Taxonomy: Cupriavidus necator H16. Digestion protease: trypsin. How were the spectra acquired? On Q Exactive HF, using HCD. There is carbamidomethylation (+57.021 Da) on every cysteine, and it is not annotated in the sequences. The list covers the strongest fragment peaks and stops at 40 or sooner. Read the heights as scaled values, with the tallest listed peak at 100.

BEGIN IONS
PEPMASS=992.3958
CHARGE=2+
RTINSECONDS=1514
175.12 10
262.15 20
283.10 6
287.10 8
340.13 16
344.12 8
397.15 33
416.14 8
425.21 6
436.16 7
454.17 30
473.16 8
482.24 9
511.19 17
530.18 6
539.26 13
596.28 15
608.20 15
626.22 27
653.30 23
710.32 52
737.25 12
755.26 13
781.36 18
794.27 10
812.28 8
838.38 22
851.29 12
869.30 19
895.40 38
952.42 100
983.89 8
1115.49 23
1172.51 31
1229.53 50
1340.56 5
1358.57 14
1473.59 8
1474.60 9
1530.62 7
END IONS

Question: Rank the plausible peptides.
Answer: (pyro)-QGGGGGGGDEGGYGGGAGGGGGYSR
P(correct): 99%

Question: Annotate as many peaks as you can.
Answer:
175.12 y1
262.15 y2
283.10 b4
287.10 internal GGGD
340.13 b5
397.15 b6
425.21 y3
436.16 b7-H2O
454.17 b7
482.24 y4
511.19 b8
539.26 y5
596.28 y6
608.20 b9-H2O
626.22 b9
653.30 y7
710.32 y8
737.25 b10-H2O
755.26 b10
781.36 y9
794.27 b11-H2O
812.28 b11
838.38 y10
851.29 b12-H2O
869.30 b12
895.40 y11
952.42 y12
983.89 precursor-NH3++
1115.49 y13
1172.51 y14
1229.53 y15
1340.56 y16-H2O
1358.57 y16
1473.59 y17
1474.60 y17 M+1
1530.62 y18

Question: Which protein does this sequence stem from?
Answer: Single-stranded DNA-binding protein (ssb, A0A367PKY3), residues 112 to 136.

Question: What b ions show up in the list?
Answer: b4, b5, b6, b7, b8, b9, b10, b11 and b12.

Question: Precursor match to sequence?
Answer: Calculated m/z 992.3942 implies an error of +1.6 ppm.

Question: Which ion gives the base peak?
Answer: Identity of m/z 952.42: y12 - the last 12 residues (GGGAGGGGGYSR), charge 1+.